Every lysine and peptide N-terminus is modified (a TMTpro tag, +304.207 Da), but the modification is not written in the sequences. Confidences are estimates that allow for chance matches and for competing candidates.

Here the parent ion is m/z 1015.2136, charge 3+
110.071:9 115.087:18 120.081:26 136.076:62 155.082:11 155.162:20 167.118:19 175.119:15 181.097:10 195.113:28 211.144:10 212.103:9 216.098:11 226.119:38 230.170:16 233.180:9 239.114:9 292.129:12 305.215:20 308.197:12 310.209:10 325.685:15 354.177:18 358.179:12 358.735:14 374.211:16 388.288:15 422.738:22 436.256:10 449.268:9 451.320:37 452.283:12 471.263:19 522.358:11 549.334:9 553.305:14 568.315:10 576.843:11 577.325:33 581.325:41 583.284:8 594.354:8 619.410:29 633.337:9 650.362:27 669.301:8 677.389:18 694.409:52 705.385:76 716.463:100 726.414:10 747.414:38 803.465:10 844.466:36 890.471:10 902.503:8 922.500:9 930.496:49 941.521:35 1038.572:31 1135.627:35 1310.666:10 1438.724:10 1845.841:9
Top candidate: FELPMGTTEQPPLPQQTQPPAK
Confidence in the match: 90%
Modified residues: only the fixed ones
Monoisotopic mass: 3042.6345 Da
Explained intensity: 33%
Backbone bonds with an ion: 10 of 21
Assignments: 716.46: y_4+, 694.41: b_3+, 581.33: b_2+, 451.32: y_1+, 619.41: y_3+, 120.08: Imm-F, 305.22: cleaved tag, 354.18: int(PQQ), 358.74: y_4++, 452.28: b_1+, 308.20: int(PPL), 522.36: y_2+, 310.21: y_3++, 803.47: y_12++, 1438.72: b_10+, 1310.67: b_9+, 436.26: int(QPPL), 922.50: b_5+, 583.28: int(PQQTQ)

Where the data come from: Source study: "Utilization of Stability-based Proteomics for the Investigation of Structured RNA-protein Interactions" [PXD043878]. The biological source of the sample is Homo sapiens. Conditions of this sample: strain: LNCaP; material: nuclear lysate. enzyme=trypsin. Instrument: Orbitrap Exploris 480; fragmentation: HCD.